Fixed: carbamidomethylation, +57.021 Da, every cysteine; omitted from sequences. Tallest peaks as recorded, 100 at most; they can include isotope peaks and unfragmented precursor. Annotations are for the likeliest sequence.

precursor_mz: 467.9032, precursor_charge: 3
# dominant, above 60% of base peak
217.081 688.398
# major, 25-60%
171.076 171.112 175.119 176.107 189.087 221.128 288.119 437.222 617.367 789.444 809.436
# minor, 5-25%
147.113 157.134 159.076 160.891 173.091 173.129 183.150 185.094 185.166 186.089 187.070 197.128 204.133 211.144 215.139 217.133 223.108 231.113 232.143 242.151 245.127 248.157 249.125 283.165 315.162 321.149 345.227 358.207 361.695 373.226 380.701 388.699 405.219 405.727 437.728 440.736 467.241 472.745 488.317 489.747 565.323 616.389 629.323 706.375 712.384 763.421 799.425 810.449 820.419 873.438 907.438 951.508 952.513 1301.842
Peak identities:
ion	m/z
y1	175.119
a2	189.087
b2	217.081
y2	232.143
int AVA	242.151
y5-CH4SO(2+)	283.165
b3	288.119
y5(2+)	315.162
y3	345.227
y6(2+)	388.699
y7(2+)	437.222
y8(2+)	472.745
y5-CH4SO	565.323
y5	629.323
y6-CH4SO	712.384
y7-CH4SO	809.436
y7	873.438
Potential peptides:
1. TDAVAAPFHM[+15.9949]LGR (confidence 99%)
Molecular formula: C61H96N18O18S
Error: +0.5 ppm
Protein: Short chain dehydrogenase/reductase (Rmet_3320, Q1LI34)
Residues the ladder does not order: T1-D2, V4-A5, H9-M10

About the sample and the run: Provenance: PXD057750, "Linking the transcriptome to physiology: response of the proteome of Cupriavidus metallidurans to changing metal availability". Sample: Cupriavidus metallidurans CH34. Protease: trypsin. Measured on Orbitrap Exploris 480 (HCD).